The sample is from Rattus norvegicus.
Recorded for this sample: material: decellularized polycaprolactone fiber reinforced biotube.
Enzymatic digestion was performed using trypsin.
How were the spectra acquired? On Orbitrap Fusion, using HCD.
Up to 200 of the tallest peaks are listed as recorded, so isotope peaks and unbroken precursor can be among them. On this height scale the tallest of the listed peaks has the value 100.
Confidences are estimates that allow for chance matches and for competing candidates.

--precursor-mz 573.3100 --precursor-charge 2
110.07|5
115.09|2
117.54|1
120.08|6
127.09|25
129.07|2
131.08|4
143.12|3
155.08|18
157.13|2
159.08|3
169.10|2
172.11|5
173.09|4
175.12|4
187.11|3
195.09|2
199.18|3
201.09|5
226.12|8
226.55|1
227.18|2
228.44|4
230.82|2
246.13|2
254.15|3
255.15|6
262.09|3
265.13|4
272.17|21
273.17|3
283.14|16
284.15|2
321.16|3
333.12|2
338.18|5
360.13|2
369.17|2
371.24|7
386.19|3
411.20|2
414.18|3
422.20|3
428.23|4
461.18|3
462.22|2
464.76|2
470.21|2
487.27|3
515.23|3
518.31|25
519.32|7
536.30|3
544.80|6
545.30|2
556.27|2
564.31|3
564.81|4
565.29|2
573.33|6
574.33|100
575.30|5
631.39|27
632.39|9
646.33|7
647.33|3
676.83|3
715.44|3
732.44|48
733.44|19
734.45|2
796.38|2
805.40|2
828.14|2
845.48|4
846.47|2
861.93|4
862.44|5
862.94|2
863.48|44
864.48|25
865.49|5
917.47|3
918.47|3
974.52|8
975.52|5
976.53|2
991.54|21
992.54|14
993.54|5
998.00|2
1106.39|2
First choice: GPQMTLFVPR (very strong, 99%)
PTMs: none | Theoretical neutral mass: 1144.6063 Da | Intensity explained: 62% | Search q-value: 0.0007 | From protein: Beta-galactosidase (Glb1, A6I3N5) | Residues: 598-607 | Species: Rattus norvegicus | Order not shown by the fragments: none
Annotated peaks: 175.12 = y1, 272.17 = y2, 371.24 = y3, 518.31 = y4, 631.39 = y5, 732.44 = y6, 863.48 = y7, 991.54 = y8, 544.80 = y9^2+, 155.08 = b2, 283.14 = b3, 414.18 = b4, 515.23 = b5, 845.48 = y7-H2O, 974.52 = y8-NH3, 487.27 = y8-H2O^2+, 265.13 = b3-H2O, 127.09 = a2, 255.15 = a3, 386.19 = a4, 564.31 = parent-H2O^2+, 564.81 = parent-NH3^2+, 226.12 = PQ internal, 120.08 = imm(F), 273.17 = y2 M+1, 284.15 = b3 M+1, 519.32 = y4 M+1, 545.30 = y9^2+ M+1, 632.39 = y5 M+1, 733.44 = y6 M+1, 734.45 = y6 M+2, 864.48 = y7 M+1, 865.49 = y7 M+2, 975.52 = y8-NH3 M+1, 992.54 = y8 M+1, 993.54 = y8 M+2